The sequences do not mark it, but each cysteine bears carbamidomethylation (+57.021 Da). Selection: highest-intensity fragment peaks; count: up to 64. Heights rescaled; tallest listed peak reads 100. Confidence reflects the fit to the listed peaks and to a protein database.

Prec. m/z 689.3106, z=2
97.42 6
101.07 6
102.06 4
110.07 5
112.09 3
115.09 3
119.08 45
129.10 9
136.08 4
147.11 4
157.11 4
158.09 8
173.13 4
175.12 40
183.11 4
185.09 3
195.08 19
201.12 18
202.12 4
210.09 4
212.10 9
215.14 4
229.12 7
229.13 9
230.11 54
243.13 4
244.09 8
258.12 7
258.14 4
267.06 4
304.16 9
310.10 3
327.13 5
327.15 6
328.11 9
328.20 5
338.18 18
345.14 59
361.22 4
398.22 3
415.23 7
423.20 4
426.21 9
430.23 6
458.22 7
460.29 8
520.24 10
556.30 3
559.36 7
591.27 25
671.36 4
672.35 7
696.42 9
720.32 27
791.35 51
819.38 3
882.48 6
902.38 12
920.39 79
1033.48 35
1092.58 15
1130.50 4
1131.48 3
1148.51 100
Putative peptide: TQDIEAEASEER, probability 99%
PTMs: none | Molecular formula: C54H88N16O26 | Intensity explained: 71% | Bonds covered: 9 of 11 | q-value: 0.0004 | Protein match: Isoform 2 of Sarcalumenin (Srl, Q7TQ48-1) | Measured neutral mass: 1376.607 Da | Order taken from the database: T1-Q2, S9-E10
Interpreted peaks:
1148.51 y10
920.39 y8
345.14 b3
230.11 b2
791.35 y7
175.12 y1
1033.48 y9
720.32 y6
591.27 y5
201.12 int. DI-CO
902.38 y8-H2O
520.24 y4
304.16 y2
212.10 b2-H2O
328.11 b3-NH3
158.09 y1-NH3
244.09 int. QD
458.22 b4
229.12 int. DI
101.07 immonium Q
430.23 a4
327.13 b3-H2O
157.11 y1-H2O
102.06 immonium E
215.14 int. IE-CO
243.13 int. IE
202.12 a2
1130.50 y10-H2O
112.09 immonium R-NH3
1131.48 y10-NH3

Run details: Organisms in this study: Homo sapiens and Mus musculus. Peptides were produced with trypsin as the protease. The instrument was Q Exactive. Where isotope peaks gave a fragment's charge, it was converted to its singly charged m/z.